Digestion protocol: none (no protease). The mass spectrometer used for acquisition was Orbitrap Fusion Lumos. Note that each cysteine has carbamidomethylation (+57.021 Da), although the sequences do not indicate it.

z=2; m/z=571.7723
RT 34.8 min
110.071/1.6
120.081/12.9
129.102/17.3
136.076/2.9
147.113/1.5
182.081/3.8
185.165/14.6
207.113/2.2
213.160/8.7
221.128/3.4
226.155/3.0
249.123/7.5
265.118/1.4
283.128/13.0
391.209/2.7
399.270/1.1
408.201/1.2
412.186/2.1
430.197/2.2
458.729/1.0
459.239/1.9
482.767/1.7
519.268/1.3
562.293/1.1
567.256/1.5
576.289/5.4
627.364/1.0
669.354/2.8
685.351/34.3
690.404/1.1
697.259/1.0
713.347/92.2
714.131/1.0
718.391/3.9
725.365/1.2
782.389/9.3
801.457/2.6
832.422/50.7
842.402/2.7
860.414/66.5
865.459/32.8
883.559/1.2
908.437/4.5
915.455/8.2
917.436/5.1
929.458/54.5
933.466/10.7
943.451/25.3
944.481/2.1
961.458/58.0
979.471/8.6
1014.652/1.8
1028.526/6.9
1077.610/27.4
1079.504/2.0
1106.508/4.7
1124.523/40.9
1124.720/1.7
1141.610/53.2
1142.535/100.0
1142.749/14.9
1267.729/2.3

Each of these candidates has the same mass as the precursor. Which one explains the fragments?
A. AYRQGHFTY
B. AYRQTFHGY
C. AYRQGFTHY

Candidate A.

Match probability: 99%
Annotated peaks:
ion	m/z
y1	182.081
y2	283.128
y3	430.197
y4	567.256
y7	908.437
b3	391.209
b4	519.268
b5	576.289
b6	713.347
b7	860.414
b8	961.458
y2-18	265.118
y3-18	412.186
b7-18	842.402
b8-18	943.451
a2	207.113
a6	685.351
a7	832.422
a8	933.466
parent	1142.535
immonium H	110.071
immonium F	120.081
immonium Y	136.076